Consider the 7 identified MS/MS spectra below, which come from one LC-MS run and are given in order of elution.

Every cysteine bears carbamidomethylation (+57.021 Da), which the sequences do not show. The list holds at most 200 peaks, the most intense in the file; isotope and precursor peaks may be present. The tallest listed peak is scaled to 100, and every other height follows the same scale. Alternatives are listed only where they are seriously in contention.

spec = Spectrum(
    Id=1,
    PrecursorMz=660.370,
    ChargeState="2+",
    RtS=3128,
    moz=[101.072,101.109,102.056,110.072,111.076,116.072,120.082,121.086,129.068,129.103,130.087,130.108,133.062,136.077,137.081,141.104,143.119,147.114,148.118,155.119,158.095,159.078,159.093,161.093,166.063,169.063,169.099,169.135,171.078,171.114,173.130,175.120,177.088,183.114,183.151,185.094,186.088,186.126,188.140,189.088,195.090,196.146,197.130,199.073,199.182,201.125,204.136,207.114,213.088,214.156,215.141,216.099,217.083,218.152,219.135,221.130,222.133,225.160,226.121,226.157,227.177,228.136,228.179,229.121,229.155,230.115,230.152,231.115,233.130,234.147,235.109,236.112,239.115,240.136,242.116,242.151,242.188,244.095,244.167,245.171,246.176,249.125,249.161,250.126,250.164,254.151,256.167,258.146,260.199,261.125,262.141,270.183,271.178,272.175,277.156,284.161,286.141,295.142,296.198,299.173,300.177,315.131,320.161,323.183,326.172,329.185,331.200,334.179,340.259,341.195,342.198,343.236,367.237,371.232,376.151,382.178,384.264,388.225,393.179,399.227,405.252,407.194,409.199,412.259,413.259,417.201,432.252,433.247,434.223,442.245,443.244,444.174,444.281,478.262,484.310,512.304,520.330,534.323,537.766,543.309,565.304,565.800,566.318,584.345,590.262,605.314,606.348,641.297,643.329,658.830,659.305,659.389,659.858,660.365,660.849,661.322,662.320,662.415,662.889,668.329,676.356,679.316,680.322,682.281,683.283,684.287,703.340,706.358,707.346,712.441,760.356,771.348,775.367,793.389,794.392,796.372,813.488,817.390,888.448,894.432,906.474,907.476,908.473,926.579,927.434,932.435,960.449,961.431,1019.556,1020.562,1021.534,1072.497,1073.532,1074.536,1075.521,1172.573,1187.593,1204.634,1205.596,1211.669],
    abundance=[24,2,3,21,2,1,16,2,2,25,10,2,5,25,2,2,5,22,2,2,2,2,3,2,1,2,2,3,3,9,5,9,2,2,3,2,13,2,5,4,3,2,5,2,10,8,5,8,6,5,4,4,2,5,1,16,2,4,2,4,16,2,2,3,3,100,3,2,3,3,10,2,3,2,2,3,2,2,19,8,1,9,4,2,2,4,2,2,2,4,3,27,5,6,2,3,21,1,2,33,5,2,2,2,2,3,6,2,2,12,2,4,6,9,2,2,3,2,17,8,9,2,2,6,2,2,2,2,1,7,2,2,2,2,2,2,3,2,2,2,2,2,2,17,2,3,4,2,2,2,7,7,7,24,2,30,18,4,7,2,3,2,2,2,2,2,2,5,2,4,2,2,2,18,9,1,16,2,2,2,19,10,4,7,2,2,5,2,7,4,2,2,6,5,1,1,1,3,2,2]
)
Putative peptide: IGQILSTYTHGK selected as M+2 [confident, 99%]
PTMs: none
Marked peaks: 147.114 (y1); 204.136 (y2); 341.195 (y3); 442.245 (y4); 605.314 (y5); 706.358 (y6); 793.389 (y7); 906.474 (y8); 1019.556 (y9); 1204.634 (y11); 171.114 (b2); 299.173 (b3); 412.259 (b4); 129.103 (y1-H2O); 130.087 (y1-NH3); 186.126 (y2-H2O); 323.183 (y3-H2O); 565.304 (y10-H2O²⁺); 143.119 (a2); 271.178 (a3); 384.264 (a4); 101.072 (imm(Q)); 101.109 (imm(K)); 110.072 (imm(H)); 136.077 (imm(Y)); 111.076 (imm(H) iso1); 130.108 (y1-H2O iso1); 137.081 (imm(Y) iso1); 148.118 (y1 iso1); 300.177 (b3 iso1); 342.198 (y3 iso1); 413.259 (b4 iso1); 443.244 (y4 iso1); 565.800 (y10-H2O²⁺ iso1); 794.392 (y7 iso1); 907.476 (y8 iso1); 908.473 (y8 iso2); 1020.562 (y9 iso1)

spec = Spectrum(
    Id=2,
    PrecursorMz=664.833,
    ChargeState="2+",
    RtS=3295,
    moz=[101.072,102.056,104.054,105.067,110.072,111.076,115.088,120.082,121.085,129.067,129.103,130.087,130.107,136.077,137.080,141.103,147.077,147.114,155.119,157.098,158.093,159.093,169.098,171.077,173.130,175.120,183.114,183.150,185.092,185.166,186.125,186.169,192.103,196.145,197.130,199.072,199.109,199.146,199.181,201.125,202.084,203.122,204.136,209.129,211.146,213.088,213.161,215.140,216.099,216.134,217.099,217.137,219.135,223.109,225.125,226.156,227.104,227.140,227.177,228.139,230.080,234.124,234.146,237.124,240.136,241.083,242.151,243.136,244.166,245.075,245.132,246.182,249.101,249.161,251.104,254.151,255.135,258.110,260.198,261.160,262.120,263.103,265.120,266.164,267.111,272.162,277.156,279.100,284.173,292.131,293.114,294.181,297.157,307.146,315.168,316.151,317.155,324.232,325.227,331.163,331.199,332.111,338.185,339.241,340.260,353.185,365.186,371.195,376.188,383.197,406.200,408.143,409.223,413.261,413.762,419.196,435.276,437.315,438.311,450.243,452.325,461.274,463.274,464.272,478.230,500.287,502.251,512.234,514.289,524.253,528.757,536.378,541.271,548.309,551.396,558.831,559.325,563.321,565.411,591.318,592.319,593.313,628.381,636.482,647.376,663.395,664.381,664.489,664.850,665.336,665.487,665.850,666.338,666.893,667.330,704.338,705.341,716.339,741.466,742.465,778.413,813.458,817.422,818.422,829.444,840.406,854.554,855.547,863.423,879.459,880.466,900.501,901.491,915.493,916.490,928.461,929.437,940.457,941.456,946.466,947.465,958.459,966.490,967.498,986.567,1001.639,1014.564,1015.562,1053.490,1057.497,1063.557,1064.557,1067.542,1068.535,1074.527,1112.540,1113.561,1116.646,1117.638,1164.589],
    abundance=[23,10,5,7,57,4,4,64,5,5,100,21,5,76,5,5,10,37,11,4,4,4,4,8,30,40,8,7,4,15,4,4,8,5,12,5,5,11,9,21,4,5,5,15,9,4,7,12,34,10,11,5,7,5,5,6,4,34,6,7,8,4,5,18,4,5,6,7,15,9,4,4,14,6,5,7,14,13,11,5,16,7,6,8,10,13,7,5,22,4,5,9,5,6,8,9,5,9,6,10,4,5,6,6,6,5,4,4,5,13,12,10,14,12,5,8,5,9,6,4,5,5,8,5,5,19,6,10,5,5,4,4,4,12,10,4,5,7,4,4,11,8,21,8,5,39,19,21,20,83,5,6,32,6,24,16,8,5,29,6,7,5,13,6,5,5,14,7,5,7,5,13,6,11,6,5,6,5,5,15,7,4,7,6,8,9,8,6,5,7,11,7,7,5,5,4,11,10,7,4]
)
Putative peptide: FNTSTMVSSQVK [fairly confident, 90%]
PTMs: none
Marked peaks: 147.114 (y1); 246.182 (y2); 461.274 (y4); 548.309 (y5); 647.376 (y6); 778.413 (y7); 879.459 (y8); 966.490 (y9); 1067.542 (y10); 262.120 (b2); 129.103 (y1-H2O); 130.087 (y1-NH3); 234.124 (a2); 101.072 (imm(Q)); 104.054 (imm(M)); 120.082 (imm(F)); 121.085 (imm(F) iso1); 130.107 (y1-H2O iso1); 880.466 (y8 iso1); 967.498 (y9 iso1)

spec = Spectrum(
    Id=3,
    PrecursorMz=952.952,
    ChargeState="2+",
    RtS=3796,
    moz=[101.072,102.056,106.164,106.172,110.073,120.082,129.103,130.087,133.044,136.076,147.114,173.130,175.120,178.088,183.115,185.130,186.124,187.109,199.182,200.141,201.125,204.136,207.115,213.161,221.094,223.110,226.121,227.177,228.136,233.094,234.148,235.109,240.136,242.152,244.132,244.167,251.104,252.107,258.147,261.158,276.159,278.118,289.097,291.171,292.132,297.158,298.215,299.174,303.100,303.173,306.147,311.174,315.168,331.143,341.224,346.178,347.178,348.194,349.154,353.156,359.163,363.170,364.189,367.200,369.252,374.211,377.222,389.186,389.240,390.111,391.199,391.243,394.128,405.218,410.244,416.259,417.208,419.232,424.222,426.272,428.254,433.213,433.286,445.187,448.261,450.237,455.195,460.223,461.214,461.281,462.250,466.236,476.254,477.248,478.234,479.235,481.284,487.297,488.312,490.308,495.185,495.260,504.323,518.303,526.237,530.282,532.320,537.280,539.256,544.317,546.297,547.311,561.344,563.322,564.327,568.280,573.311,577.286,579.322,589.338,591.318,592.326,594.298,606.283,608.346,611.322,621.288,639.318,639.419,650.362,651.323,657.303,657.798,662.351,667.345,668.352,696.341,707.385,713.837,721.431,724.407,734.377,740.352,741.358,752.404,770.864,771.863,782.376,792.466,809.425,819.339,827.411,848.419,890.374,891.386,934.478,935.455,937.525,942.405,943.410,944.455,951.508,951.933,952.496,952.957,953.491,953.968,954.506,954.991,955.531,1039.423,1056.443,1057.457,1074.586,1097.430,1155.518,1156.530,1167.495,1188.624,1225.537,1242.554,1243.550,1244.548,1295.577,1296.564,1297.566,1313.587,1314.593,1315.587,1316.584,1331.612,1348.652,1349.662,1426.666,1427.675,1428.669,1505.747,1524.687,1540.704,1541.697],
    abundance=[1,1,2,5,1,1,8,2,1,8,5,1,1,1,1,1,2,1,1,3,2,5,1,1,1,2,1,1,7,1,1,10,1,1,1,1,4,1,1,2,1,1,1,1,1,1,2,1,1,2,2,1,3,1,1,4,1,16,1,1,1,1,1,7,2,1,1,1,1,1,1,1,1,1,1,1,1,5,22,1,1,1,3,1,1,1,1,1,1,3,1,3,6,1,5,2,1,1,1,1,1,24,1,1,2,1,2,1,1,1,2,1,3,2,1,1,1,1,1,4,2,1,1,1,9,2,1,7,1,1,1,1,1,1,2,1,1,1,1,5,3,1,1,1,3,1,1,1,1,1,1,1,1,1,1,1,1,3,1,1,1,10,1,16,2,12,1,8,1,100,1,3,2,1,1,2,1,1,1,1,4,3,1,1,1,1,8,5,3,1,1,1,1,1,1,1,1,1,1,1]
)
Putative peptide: YSINIASVNCDKDYNK selected as M+1 [confident, 99%]
PTMs: only the fixed ones
Marked peaks: 147.114 (y1); 261.158 (y2); 424.222 (y3); 667.345 (y5); 782.376 (y6); 942.405 (y7); 1056.443 (y8); 1155.518 (y9); 1242.554 (y10); 1313.587 (y11); 657.303 (y11²⁺); 1426.666 (y12); 713.837 (y12²⁺); 1540.704 (y13); 770.864 (y13²⁺); 827.411 (y14²⁺); 251.104 (b2); 364.189 (b3); 478.234 (b4); 591.318 (b5); 662.351 (b6); 129.103 (y1-H2O); 130.087 (y1-NH3); 244.132 (y2-NH3); 1039.423 (y8-NH3); 1295.577 (y11-H2O); 1296.564 (y11-NH3); 233.094 (b2-H2O); 346.178 (b3-H2O); 460.223 (b4-H2O); 573.311 (b5-H2O); 223.110 (a2); 450.237 (a4); 563.322 (a5); 240.136 (int(ASV-H2O)); 258.147 (int(ASV)); 297.158 (int(SIN-H2O)); 299.174 (int(NIA)); 315.168 (int(SIN)); 390.111 (int(NCD)); 428.254 (int(SINI)); 133.044 (imm(C(cam))); 136.076 (imm(Y)); 252.107 (b2 iso1); 347.178 (b3-H2O iso1); 479.235 (b4 iso1); 564.327 (a5 iso1); 592.326 (b5 iso1); 668.352 (y5 iso1); 943.410 (y7 iso1); 1156.530 (y9 iso1); 1243.550 (y10 iso1); 1244.548 (y10 iso2); 1297.566 (y11-NH3 iso1); 1314.593 (y11 iso1); 1315.587 (y11 iso2); 1316.584 (y11 iso3); 1427.675 (y12 iso1); 1428.669 (y12 iso2); 1541.697 (y13 iso1)

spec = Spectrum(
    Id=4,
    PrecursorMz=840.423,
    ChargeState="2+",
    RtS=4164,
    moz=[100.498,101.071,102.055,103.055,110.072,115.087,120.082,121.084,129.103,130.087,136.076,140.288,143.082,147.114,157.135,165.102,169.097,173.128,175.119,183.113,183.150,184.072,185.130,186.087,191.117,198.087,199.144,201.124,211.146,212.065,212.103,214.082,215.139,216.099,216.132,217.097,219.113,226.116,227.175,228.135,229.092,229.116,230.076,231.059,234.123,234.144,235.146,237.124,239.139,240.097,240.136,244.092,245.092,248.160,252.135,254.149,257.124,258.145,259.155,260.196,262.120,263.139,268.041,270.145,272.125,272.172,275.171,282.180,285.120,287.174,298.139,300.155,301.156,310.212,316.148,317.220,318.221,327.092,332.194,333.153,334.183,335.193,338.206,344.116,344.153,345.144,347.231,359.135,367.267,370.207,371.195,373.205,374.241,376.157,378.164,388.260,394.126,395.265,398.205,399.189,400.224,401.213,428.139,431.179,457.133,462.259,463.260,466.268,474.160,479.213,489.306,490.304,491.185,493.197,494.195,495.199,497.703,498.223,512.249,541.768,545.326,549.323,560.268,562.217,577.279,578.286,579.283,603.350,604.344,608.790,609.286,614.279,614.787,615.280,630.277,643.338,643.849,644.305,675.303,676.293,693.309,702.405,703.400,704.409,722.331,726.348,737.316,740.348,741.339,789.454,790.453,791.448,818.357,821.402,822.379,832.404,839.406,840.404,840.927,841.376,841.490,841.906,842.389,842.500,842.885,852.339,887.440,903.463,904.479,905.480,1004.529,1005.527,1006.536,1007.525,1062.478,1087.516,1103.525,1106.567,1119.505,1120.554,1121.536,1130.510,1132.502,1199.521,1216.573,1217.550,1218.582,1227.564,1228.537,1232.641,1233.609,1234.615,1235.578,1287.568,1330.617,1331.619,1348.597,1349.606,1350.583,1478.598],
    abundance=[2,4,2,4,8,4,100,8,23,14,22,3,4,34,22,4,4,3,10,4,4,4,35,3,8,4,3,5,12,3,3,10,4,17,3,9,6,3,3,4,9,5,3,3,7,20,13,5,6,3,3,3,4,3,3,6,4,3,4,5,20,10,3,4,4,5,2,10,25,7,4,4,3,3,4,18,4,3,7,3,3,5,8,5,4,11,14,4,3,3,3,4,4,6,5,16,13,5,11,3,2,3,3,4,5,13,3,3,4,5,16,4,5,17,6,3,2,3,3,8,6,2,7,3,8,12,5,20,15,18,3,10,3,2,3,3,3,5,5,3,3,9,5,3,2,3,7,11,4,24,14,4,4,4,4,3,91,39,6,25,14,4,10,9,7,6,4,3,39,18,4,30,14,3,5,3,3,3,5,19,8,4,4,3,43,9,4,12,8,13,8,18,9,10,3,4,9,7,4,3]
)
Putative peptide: LAFNNDTN[+0.9840]SVNTAGIK [fairly confident, 90%]; alternatively LAFNNDTNSVN[+0.9840]TAGIK [doubtful, 10%]
The peaks do not settle the modification site.
PTMs: deamidation on N8
Marked peaks (best match): 147.114 (y1); 260.196 (y2); 317.220 (y3); 388.260 (y4); 489.306 (y5); 603.350 (y6); 789.454 (y8); 904.479 (y9); 1005.527 (y10); 1120.554 (y11); 185.130 (b2); 129.103 (y1-H2O); 130.087 (y1-NH3); 1103.525 (y11-NH3); 1331.619 (y13-NH3); 157.135 (a2); 191.117 (int(AF-CO)); 198.087 (int(NT-H2O)); 216.099 (int(NT)); 219.113 (int(AF)); 230.076 (int(ND)); 234.123 (int(FN-CO)); 262.120 (int(FN)); 120.082 (imm(F)); 121.084 (imm(F) iso1); 318.221 (y3 iso1); 790.453 (y8 iso1); 905.480 (y9 iso1); 1006.536 (y10 iso1)

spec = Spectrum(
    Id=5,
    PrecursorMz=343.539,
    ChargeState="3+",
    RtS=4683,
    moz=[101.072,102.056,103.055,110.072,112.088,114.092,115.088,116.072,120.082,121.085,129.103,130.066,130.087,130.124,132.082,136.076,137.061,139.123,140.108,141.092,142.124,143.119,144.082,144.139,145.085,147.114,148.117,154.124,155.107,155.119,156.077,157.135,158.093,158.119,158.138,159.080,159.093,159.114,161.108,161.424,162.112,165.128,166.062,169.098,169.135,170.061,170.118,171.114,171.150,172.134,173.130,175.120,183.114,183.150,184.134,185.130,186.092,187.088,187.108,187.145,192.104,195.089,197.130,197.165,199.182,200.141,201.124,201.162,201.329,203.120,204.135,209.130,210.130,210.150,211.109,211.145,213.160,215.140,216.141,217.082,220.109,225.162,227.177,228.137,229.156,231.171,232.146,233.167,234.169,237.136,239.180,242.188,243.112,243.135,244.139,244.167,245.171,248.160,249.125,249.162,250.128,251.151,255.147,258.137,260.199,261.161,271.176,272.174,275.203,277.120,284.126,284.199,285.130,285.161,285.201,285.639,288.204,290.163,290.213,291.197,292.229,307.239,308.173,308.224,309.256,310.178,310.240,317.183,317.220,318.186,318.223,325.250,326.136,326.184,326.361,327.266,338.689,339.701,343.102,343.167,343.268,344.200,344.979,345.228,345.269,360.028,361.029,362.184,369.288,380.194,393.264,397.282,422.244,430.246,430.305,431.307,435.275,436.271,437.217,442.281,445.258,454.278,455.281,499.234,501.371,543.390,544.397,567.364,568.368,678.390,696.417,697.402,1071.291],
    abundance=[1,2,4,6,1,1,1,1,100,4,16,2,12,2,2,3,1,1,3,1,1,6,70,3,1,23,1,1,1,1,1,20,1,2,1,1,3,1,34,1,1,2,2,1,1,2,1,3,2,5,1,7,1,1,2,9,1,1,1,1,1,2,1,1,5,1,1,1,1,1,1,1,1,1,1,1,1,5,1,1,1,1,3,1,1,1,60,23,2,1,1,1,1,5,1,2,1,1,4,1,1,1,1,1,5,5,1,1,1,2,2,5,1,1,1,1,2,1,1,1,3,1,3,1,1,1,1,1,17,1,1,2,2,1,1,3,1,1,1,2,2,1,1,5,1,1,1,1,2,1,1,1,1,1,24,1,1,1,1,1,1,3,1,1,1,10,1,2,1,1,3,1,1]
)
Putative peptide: ALFEIHGLK selected as M+1 [confident, 99%]
PTMs: none
Marked peaks: 147.114 (y1); 260.199 (y2); 317.220 (y3); 159.114 (y3²⁺); 454.278 (y4); 567.364 (y5); 422.244 (y7²⁺); 185.130 (b2); 129.103 (y1-H2O); 130.087 (y1-NH3); 242.188 (y2-H2O); 436.271 (y4-H2O); 339.701 (y6-H2O²⁺); 157.135 (a2); 308.173 (int(IHG)); 362.184 (int(EIH-H2O)); 380.194 (int(EIH)); 437.217 (int(EIHG)); 102.056 (imm(E)); 110.072 (imm(H)); 120.082 (imm(F)); 121.085 (imm(F) iso1); 148.117 (y1 iso1); 158.138 (a2 iso1); 318.223 (y3 iso1); 455.281 (y4 iso1); 568.368 (y5 iso1)

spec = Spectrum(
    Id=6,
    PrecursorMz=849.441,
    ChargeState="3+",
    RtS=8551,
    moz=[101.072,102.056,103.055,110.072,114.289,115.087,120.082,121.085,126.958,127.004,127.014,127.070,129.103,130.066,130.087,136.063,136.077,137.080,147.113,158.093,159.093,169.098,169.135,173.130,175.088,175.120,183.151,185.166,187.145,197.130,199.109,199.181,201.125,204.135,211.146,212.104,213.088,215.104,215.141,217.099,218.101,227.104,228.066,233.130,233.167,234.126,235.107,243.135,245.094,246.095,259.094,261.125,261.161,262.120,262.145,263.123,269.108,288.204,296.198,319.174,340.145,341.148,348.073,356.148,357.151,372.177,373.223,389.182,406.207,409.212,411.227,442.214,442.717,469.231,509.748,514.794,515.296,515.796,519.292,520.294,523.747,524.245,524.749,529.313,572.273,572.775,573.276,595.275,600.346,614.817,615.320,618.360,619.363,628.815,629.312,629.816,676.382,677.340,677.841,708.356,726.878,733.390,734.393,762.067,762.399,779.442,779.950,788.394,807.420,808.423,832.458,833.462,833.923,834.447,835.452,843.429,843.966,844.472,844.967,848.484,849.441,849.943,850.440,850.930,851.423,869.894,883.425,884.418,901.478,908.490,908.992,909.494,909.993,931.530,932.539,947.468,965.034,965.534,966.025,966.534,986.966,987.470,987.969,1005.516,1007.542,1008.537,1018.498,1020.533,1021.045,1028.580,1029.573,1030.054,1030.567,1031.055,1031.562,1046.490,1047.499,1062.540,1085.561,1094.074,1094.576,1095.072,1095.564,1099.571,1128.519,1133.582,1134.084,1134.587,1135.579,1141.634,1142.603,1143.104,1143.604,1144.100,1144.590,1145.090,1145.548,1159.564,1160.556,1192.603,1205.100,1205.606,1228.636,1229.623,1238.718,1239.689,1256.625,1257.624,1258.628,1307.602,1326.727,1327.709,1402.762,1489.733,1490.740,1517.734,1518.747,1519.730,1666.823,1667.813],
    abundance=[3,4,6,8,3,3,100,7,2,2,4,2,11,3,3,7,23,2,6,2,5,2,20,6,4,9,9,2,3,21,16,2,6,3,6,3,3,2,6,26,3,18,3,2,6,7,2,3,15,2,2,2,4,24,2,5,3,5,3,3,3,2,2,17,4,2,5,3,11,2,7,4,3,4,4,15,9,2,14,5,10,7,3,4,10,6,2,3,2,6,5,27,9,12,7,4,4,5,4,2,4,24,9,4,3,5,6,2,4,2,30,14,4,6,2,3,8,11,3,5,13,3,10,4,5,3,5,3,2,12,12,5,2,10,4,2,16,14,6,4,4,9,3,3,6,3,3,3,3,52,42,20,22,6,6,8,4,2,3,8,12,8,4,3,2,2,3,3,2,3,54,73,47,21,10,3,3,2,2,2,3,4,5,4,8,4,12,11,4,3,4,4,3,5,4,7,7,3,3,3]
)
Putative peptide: FNPEELEERYPLPVVDVLSGSR selected as M+1 [confident, 99%]
PTMs: none
Marked peaks: 175.120 (y1); 319.174 (y3); 406.207 (y4); 519.292 (y5); 618.360 (y6); 733.390 (y7); 832.458 (y8); 931.530 (y9); 1028.580 (y10); 514.794 (y10²⁺); 1238.718 (y12); 779.442 (y14²⁺); 843.966 (y15²⁺); 908.490 (y16²⁺); 965.034 (y17²⁺); 1094.074 (y19²⁺); 1142.603 (y20²⁺); 762.067 (y20³⁺); 262.120 (b2); 1307.602 (b10); 1517.734 (b12); 158.093 (y1-NH3); 389.182 (y4-NH3); 600.346 (y6-H2O); 1085.561 (y19-NH3²⁺); 245.094 (b2-NH3); 1133.582 (b20-H2O²⁺); 234.126 (a2); 1489.733 (a12); 843.429 (precursor-NH3³⁺); 169.135 (int(PV-CO)); 173.130 (int(LS-CO)); 183.151 (int(PL-CO)); 197.130 (int(PV)); 199.109 (int(PE-CO)); 201.125 (int(LS)); 211.146 (int(PL)); 212.104 (int(NP)); 215.104 (int(VD)); 215.141 (int(EL-CO)); 227.104 (int(PE)); 233.130 (int(YP-CO)); 243.135 (int(EL)); 259.094 (int(EE)); 261.125 (int(YP)); 296.198 (int(PVV)); 341.148 (int(NPE)); 356.148 (int(PEE)); 372.177 (int(EEL)); 411.227 (int(PVVD)); 469.231 (int(PEEL)); 102.056 (imm(E)); 120.082 (imm(F)); 136.077 (imm(Y)); 121.085 (imm(F) iso1); 137.080 (imm(Y) iso1); 246.095 (b2-NH3 iso1); 263.123 (b2 iso1); 357.151 (int(PEE) iso1); 515.296 (y10²⁺ iso1); 515.796 (y10²⁺ iso2); 520.294 (y5 iso1); 619.363 (y6 iso1); 734.393 (y7 iso1); 762.399 (y20³⁺ iso1); 779.950 (y14²⁺ iso1); 833.462 (y8 iso1); 844.472 (y15²⁺ iso1); 844.967 (y15²⁺ iso2); 908.992 (y16²⁺ iso1); 909.494 (y16²⁺ iso2); 909.993 (y16²⁺ iso3); 932.539 (y9 iso1); 965.534 (y17²⁺ iso1); 1094.576 (y19²⁺ iso1); 1095.072 (y19²⁺ iso2); 1095.564 (y19²⁺ iso3); 1134.084 (b20-H2O²⁺ iso1); 1134.587 (b20-H2O²⁺ iso2); 1143.104 (y20²⁺ iso1); 1143.604 (y20²⁺ iso2); 1144.100 (y20²⁺ iso3); 1490.740 (a12 iso1); 1518.747 (b12 iso1)

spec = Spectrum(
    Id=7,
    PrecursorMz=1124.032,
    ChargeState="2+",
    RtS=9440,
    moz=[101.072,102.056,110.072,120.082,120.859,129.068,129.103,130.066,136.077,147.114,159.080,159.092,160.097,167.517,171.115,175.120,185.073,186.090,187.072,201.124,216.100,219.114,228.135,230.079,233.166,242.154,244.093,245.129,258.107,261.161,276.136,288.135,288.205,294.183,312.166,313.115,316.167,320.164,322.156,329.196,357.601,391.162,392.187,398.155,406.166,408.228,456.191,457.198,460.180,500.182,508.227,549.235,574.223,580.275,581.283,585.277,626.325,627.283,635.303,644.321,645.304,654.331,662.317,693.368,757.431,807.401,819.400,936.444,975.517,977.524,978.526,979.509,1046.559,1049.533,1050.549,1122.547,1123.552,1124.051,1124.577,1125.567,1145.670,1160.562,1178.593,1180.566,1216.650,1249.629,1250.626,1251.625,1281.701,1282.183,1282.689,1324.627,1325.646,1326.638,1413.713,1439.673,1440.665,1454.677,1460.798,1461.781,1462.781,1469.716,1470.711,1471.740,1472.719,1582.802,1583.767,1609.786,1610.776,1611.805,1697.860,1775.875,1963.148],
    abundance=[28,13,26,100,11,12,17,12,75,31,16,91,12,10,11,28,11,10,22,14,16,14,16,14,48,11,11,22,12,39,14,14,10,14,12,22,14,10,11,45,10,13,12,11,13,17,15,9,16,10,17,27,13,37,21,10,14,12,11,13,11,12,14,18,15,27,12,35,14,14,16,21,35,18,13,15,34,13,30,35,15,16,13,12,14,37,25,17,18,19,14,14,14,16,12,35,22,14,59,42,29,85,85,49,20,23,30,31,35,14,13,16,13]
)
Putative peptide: GETWYGIDFQLENIGDNFK selected as M+1 [fairly confident, 90%]; alternatively GETWYGIDFQ[+0.9840]LENIGDNFK [doubtful, 10%]
Either deamidation, or the instrument picked a heavier isotope.
PTMs: none
Marked peaks (best match): 147.114 (y1); 294.183 (y2); 408.228 (y3); 580.275 (y5); 693.368 (y6); 807.401 (y7); 936.444 (y8); 1049.533 (y9); 1609.786 (y14); 187.072 (b2); 1439.673 (b12); 129.103 (y1-H2O); 1160.562 (y10-NH3); 654.331 (y11-NH3²⁺); 456.191 (b4-H2O); 159.080 (a2); 391.162 (int(DFQ)); 101.072 (imm(Q)); 102.056 (imm(E)); 120.082 (imm(F)); 136.077 (imm(Y)); 159.092 (imm(W)); 160.097 (imm(W) iso1); 457.198 (b4-H2O iso1); 581.283 (y5 iso1); 1440.665 (b12 iso1)

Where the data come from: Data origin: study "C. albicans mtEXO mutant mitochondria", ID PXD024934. Material from Candida albicans was analysed. The study examines how loss of the main mitochondrial RNA-degrading complex (mtEXO) changes the mitochondrial proteome of Candida albicans. Proteins from mitochondria isolated from mutant and control strains were compared by LC-MS/MS. Conditions of this sample: material: isolated mitochondria; extract: FASP trypsin digest. Cleaved with trypsin. Spectra from LTQ Orbitrap Elite, fragmentation method HCD.